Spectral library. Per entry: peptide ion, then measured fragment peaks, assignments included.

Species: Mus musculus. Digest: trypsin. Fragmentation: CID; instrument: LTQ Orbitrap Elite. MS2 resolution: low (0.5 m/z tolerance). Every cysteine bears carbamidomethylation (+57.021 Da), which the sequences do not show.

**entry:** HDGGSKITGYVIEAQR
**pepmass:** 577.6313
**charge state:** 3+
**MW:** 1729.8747
Peak m/z	height	assignment
175.25	0.044
253.24	0.087	b2
339.32	0.083
348.21	0.045
374.18	0.097	y3
385.03	0.061
386.67	0.057
389.86	0.049
398.54	0.043
400.29	0.113
422.41	0.117
427.43	0.046
438.55	0.049
442.93	0.059
456.83	0.046
460.14	0.044
464.33	0.139
465.31	0.066
471.27	0.043
479.96	0.074
486.39	0.046
494.89	0.143
497.24	0.083
499.38	0.118
500.42	0.120
503.29	0.183	y4
507.73	0.059
509.10	0.127	b10++
510.87	0.043
515.19	0.048
520.84	0.101
527.34	0.057
528.12	0.056
528.77	0.065
533.37	0.075
534.43	0.097
535.24	0.048
541.10	0.061
542.83	0.377
544.31	0.162
545.13	0.075
547.00	0.052
548.52	0.063
549.42	0.106	b11-H2O++
550.51	0.054
551.35	0.085
552.03	0.046
554.48	0.062
556.49	0.396
557.68	0.078
558.33	0.179	b11++
559.27	0.240
560.31	1.000
561.43	0.210
562.62	0.219
563.53	0.069
564.35	0.092	b6-H2O
565.81	0.129
566.76	0.162
568.10	0.066
568.97	0.542
599.75	0.062
610.61	0.045
614.58	0.067
615.59	0.043
616.28	0.426	y5
617.47	0.128	y5 isotope
643.82	0.100
645.53	0.050
657.31	0.063
662.33	0.057
663.18	0.052
671.44	0.060
677.53	0.098
679.48	0.065
693.46	0.100
694.83	0.129
696.70	0.069
697.75	0.068
701.20	0.044
711.98	0.067
714.01	0.042
715.46	0.179	y6
716.54	0.050	y6 isotope
730.74	0.053
740.31	0.281	y14++
745.36	0.061
780.39	0.073
783.32	0.044
793.42	0.074
795.59	0.056
797.30	0.068
798.00	0.294
817.46	0.088
878.53	0.049	y7
879.58	0.043
927.49	0.073
935.50	0.076	y8
936.59	0.046	y8 isotope
1036.59	0.052	y9
Certainty: high, 99%